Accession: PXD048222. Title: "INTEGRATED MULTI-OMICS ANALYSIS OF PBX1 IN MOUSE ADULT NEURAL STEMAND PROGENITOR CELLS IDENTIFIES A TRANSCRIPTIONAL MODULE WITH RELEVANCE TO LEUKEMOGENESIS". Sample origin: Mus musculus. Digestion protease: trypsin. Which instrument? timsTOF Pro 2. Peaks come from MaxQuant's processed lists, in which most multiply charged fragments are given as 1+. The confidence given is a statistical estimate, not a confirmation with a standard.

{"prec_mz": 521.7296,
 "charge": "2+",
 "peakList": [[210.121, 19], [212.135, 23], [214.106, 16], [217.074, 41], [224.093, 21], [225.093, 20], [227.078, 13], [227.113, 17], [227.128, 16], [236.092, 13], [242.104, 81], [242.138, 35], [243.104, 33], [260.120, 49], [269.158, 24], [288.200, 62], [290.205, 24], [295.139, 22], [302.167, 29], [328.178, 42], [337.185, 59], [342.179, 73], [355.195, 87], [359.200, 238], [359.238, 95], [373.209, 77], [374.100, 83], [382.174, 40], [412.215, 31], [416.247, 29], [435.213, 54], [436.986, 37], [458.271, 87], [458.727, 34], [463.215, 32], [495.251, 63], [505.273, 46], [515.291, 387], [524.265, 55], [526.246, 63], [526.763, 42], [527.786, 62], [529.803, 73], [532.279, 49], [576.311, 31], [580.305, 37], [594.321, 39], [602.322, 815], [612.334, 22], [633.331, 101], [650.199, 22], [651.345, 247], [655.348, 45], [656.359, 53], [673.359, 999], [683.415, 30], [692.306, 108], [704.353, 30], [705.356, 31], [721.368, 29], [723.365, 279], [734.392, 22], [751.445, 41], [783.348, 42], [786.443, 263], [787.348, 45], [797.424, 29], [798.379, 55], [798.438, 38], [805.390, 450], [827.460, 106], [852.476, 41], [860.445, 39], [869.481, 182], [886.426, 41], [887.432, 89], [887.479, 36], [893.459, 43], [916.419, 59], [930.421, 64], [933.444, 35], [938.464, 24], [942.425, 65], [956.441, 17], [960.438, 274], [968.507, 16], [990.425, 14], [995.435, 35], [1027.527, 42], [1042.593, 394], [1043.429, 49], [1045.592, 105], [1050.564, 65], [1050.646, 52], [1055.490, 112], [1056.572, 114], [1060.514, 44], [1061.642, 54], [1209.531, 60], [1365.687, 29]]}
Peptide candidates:
1) EDM(+15.99)EYALR - 90%
Modified residues: oxidation on M3
Elemental formula: C43H67N11O17S
Mass error: +0.9 ppm
Share of listed intensity explained: 8%
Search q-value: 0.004
Observed mass: 1041.445 Da
Fragment ions:
mz,ion
288.200,y2
359.238,y3
651.345,y5
798.379,y6
505.273,y4-NH3
633.331,y5-H2O
374.100,b3-H2O